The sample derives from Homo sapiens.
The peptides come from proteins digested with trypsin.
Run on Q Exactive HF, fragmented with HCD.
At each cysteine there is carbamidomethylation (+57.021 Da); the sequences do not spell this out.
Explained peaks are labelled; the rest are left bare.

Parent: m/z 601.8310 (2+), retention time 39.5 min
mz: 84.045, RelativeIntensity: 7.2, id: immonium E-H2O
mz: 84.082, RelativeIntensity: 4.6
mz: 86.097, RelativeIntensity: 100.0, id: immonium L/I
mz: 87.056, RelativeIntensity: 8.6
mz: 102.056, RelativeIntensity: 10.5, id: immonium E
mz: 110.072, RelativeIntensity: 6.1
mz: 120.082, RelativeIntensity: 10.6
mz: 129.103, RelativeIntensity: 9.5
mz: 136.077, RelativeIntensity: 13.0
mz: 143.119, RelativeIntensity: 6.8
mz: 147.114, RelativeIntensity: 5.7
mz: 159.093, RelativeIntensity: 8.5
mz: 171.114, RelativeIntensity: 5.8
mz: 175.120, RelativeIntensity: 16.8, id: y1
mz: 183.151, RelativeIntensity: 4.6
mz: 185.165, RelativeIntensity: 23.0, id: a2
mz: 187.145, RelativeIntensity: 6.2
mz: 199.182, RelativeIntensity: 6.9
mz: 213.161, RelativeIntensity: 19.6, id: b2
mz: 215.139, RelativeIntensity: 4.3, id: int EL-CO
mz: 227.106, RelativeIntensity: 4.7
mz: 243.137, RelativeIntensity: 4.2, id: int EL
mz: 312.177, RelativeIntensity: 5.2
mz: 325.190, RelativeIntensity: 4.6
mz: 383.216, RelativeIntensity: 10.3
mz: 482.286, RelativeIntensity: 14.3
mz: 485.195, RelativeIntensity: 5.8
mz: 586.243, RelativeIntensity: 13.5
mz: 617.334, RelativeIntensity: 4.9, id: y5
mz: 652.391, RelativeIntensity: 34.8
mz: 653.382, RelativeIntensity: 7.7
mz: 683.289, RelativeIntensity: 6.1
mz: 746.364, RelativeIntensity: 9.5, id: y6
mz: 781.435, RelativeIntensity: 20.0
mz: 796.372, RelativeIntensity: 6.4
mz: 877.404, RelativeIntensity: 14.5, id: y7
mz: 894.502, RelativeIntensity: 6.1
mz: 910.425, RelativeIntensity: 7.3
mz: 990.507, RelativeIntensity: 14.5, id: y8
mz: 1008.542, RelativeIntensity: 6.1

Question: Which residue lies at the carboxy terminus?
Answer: It is arginine (R).

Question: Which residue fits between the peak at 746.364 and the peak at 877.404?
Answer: The residue mass of methionine (M) is 131.040, which matches the gap of 131.040.

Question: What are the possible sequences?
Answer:
  VLLMELEEAR	99%
Apparently also in the isolation window: TPEEEPLNLEGLVAHR, charge 3, m/z 601.98; its peaks: y2 = 312.18; y3 = 383.22; y4 = 482.29; b5 = 586.24; y6 = 652.39; b6 = 683.29; y7 = 781.44; b7 = 796.37; b8 = 910.43